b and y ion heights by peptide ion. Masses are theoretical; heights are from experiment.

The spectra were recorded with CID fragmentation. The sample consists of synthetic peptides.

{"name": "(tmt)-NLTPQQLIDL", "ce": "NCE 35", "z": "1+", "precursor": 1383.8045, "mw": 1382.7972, "MZ": [457.30, 558.34, 783.46, 826.47, 911.51, 927.51, 1024.60, 1137.68, 1252.71], "int": [7, 34, 9, 13, 27, 3, 40, 53, 100], "annotation": ["b2", "b3", "b5", "y7", "b6", "y8", "b7", "b8", "b9"]}

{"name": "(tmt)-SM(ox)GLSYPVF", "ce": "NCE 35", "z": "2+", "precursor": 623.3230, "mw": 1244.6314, "MZ": [362.21, 525.27, 612.30, 634.34, 721.38, 884.44, 1080.56], "int": [52, 6, 3, 7, 8, 100, 5], "annotation": ["y3", "y4", "y5", "b4", "b5", "b6", "b8"]}

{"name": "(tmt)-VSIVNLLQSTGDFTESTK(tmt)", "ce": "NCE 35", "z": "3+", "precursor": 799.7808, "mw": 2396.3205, "MZ": [329.24, 376.28, 397.73, 416.27, 471.26, 477.32, 528.77, 529.35, 557.28, 564.36, 607.81, 628.42, 651.32, 693.40, 715.35, 742.47, 771.90, 828.44, 855.55, 885.46, 934.99, 941.51, 968.63, 991.54, 1056.54, 1096.69, 1113.56, 1183.72, 1214.61, 1284.77, 1301.64, 1341.79, 1456.82], "int": [3, 93, 3, 3, 3, 78, 38, 23, 10, 100, 10, 28, 23, 40, 17, 28, 40, 8, 45, 10, 3, 35, 53, 3, 15, 67, 30, 8, 8, 15, 5, 5, 8], "annotation": ["b1", "y1", "y5^2", "b2", "y6^2", "y2", "y7^2", "b3", "y8^2", "y3", "y9^2", "b4", "y10^2", "y4", "y11^2", "b5", "y12^2", "y13^2", "b6", "y14^2", "y15^2", "y6", "b7", "y16^2", "y7", "b8", "y8", "b9", "y9", "b10", "y10", "b11", "b12"]}